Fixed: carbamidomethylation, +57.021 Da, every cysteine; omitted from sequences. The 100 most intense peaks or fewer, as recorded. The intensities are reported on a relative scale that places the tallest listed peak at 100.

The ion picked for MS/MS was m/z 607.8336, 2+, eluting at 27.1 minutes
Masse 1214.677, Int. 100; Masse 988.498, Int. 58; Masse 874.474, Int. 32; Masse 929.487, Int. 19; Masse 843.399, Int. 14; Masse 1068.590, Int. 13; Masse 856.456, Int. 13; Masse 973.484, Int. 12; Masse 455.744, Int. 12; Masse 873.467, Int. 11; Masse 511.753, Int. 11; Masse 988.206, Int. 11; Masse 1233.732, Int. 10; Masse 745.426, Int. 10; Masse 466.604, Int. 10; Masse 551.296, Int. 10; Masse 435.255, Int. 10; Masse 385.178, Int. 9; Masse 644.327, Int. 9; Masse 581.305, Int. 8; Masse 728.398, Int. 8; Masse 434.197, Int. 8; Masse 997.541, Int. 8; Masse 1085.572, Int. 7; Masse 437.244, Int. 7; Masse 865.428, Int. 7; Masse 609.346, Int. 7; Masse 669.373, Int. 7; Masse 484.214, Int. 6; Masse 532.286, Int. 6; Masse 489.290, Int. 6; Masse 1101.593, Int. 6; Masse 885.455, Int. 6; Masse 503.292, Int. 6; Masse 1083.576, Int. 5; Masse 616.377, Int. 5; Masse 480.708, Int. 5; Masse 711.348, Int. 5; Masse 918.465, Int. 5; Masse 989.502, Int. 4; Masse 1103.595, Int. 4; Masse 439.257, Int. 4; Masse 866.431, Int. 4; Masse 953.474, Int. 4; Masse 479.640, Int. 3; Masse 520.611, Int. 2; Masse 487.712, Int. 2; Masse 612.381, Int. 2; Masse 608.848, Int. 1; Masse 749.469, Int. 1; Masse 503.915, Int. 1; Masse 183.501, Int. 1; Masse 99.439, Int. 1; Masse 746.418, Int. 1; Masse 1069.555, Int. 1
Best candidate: ILDQELREAK
ID confidence: near certain, 99%
Not ruled out: none
Error: -11.5 ppm | Intensity explained: 47% | Bonds covered: 7 of 9 | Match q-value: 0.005 | Order not shown by the fragments: R7-E8, A9-K10
Marked peaks: 1214.677 [precursor], 988.498 [y8], 856.456 [y7-17], 873.467 [y7], 745.426 [y6], 551.296 [y9^2+], 728.398 [y6-17], 997.541 [b8], 437.244 [y7^2+], 1101.593 [y9], 503.292 [y4], 1083.576 [y9-18], 616.377 [y5], 989.502 [y8 13C]

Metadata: Enzyme used for proteolysis: trypsin. Mass spectrometer: timsTOF Pro.